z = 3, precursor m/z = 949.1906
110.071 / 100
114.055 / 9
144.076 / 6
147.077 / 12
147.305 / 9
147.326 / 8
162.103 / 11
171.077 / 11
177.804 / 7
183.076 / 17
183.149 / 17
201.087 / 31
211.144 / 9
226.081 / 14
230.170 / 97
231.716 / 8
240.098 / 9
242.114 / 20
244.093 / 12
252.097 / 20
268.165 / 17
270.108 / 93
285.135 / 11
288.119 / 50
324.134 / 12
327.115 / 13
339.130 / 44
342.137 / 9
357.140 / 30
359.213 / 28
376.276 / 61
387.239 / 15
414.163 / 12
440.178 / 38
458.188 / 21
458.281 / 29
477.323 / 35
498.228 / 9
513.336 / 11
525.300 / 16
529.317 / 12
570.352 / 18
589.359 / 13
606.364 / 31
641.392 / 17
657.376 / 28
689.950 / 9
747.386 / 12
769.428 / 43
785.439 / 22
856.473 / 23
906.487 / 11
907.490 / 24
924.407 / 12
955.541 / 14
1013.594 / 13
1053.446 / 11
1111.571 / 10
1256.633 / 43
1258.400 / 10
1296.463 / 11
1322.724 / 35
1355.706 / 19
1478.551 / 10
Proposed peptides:
* [TMT6plex]-EVAQQAVDADVHAVGISTLAAGHK[TMT6plex], probability 99%
Error: +0.0 ppm
Share of listed intensity explained: 37%
Bond coverage: 14 of 23
Protein: Methylmalonyl-CoA mutase, mitochondrial (MMUT, P22033)
Species: Homo sapiens
Peak identities: H immonium at 110.071, whole tag at 230.170, b1 at 359.213, y1 at 376.276, b2 at 458.281, y2 at 513.336, b3 at 529.317, y3 at 570.352, y4 at 641.392, b4 at 657.376, b5 at 785.439, b6 at 856.473, b7 at 955.541, y8 at 1013.594, b10 at 1256.633, b11 at 1355.706

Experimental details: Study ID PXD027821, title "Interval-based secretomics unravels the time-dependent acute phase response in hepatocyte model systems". The sample was sourced from Homo sapiens. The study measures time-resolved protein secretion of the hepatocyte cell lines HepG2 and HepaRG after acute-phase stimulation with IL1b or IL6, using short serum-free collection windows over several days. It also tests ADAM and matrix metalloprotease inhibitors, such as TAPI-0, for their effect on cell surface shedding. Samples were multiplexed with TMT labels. Recorded for this sample: material: secretome (cell culture supernatant). Peptides were generated by digestion with trypsin. Instrument: Q Exactive.